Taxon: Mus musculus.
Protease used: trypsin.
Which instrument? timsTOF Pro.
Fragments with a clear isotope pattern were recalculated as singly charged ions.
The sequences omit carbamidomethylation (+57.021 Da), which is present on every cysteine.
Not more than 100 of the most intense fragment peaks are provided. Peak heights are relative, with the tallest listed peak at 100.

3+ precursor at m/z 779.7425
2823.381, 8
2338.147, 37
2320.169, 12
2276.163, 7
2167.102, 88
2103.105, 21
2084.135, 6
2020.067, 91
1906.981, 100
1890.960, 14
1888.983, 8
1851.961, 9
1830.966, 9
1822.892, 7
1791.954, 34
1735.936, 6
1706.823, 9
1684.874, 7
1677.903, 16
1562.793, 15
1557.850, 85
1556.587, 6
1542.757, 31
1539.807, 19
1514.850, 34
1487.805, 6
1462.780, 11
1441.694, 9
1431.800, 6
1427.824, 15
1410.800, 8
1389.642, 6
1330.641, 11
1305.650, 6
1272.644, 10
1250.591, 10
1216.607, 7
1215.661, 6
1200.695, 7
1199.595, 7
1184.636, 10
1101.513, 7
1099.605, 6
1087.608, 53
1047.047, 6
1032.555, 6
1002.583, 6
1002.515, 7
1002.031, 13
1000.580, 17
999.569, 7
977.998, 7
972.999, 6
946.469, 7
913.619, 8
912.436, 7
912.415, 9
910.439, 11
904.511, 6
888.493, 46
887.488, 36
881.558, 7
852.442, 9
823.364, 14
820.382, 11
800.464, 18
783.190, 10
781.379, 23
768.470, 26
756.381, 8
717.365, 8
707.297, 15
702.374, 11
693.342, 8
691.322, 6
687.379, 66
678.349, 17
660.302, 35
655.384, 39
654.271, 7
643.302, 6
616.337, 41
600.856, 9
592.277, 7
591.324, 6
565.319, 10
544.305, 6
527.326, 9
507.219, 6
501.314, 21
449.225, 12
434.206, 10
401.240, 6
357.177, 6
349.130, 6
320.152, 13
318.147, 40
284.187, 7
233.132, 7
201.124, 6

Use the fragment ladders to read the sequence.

The 3+ precursor ion, m/z 779.7425, has neutral mass 2336.206 Da.

y series, read from the C-terminus, beginning at water plus a proton (19.018):
y(n) 501.314: +482.296 = an unresolved gap
y(n) 616.337: +115.023 = D
y(n) 687.379: +71.042 = A
y(n) 800.464: +113.085 = L/I
y(n) 887.488: +87.024 = S
y(n) 1000.580: +113.092 = L/I
y(n) 1087.608: +87.028 = S
y(n) 1200.695: +113.087 = L/I
y(n) 1427.824: +227.129 = a gap consistent with A + R, or L/I + N, or Q + V
y(n) 1514.850: +87.026 = S
y(n) 1677.903: +163.053 = Y
y(n) 1791.954: +114.051 = N
y(n) 1906.981: +115.027 = D
y(n) 2020.067: +113.086 = L/I
y(n) 2167.102: +147.035 = M(+15.99)
What remains between the final y ion and the whole peptide (MH+)? 170.11 = a gap consistent with A + V, or G + L/I

b ladder, starting at 1.007 for a proton, read from the N-terminus:
b(n) 318.147: +317.140 = a gap consistent with M + W
b(n) 660.302: +342.155 = an unresolved gap
b(n) 823.364: +163.062 = Y
b(n) 1250.591: +427.227 = an unresolved gap

So far the sequence reads (170.11 Da)M[Oxidation]LDNYS(227.129 Da)LSLSLAD(482.296 Da), with masses in place of the unread parts. Read L as L or I.

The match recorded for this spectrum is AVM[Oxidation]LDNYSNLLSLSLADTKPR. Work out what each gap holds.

Gap 170.11 -> AV (170.106)
Gap 227.129 -> NL (227.127)
Gap 482.296 -> TKPR (482.297)
The peptide's calculated mass is 2336.205 Da.

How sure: confident
Fragment assignments:
201.124 → int. LS
318.147 → b3
401.240 → int. LSLS
501.314 → y4
544.305 → y10^2+
600.856 → y11^2+
616.337 → y5
660.302 → b6
687.379 → y6
800.464 → y7
823.364 → b7
887.488 → y8
1000.580 → y9
1002.031 → y18-NH3^2+
1087.608 → y10
1200.695 → y11
1250.591 → b11
1410.800 → y13-NH3
1427.824 → y13
1514.850 → y14
1677.903 → y15
1791.954 → y16
1888.983 → y17-H2O
1906.981 → y17
2020.067 → y18
2103.105 → y19-CH4SO
2167.102 → y19